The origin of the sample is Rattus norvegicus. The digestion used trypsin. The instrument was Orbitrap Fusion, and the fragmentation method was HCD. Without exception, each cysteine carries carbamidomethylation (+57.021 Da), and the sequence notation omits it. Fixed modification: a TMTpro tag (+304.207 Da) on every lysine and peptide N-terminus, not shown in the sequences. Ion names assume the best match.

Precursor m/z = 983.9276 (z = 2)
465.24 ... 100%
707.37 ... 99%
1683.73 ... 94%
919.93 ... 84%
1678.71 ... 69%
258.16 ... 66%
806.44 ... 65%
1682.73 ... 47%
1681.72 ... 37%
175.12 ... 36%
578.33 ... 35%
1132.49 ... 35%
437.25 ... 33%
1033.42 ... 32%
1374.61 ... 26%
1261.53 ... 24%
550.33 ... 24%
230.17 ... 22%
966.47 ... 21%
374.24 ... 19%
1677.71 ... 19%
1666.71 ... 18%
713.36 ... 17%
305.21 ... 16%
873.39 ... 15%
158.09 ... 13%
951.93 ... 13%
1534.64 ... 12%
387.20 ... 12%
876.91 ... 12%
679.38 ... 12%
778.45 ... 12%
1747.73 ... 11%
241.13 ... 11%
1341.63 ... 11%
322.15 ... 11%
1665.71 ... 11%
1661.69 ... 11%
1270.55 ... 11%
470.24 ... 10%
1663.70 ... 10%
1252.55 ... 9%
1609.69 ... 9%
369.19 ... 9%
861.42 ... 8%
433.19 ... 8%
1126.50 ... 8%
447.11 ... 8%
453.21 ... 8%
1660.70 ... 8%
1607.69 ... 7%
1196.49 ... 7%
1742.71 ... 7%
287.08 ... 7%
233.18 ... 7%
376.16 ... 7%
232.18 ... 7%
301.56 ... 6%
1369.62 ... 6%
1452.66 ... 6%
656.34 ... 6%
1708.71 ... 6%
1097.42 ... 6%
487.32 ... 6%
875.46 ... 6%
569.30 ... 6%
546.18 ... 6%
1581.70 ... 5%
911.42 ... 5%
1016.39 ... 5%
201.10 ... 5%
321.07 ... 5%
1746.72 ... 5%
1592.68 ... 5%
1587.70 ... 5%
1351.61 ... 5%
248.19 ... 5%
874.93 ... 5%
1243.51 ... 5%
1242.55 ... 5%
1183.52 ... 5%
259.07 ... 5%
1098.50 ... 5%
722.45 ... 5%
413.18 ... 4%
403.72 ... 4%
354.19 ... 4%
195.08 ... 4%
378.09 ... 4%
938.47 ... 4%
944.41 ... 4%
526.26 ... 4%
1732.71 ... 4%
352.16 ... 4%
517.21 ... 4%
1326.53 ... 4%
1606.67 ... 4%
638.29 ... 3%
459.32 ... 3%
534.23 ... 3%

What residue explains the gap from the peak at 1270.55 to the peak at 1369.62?
Taking the difference yields 99.07, in agreement with valine (V), residue mass 99.07.

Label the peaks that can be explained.
y1 (175.12), y2 (322.15), b1 (465.24), b2 (578.33), b3 (707.37), b4 (806.44), b5 (966.47), b6 (1126.50), b7 (1183.52), b8 (1270.55), b9 (1369.62), y1-NH3 (158.09), y2-CH4SO (258.16), y3-CH4SO (387.20), y3-H2O (433.19), y4-CH4SO (534.23), y9-CH4SO (1097.42), y10-CH4SO (1196.49), b8-H2O (1252.55), b9-H2O (1351.61), b10-CH4SO (1452.66), b11-CH4SO (1581.70), a1 (437.25), a2 (550.33), a3 (679.38), a4 (778.45), a5 (938.47), a6 (1098.50), a8 (1242.55), a9 (1341.63), p-CH4SO^2+ (951.93), internal-CCG (378.09), tag ion (305.21)

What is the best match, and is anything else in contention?
CIEVCCGSVM(ox)EM(ox)R, secure

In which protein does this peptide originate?
Sodium/potassium-transporting ATPase subunit alpha-1 (Atp1a1, P06685), residues 459 to 471; the same sequence is also encoded elsewhere (other genes: 1).

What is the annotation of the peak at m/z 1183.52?
At m/z 1183.52: b7, corresponding to the first 7 residues (CIEVCCG), charge 1+.

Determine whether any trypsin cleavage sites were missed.
It has none.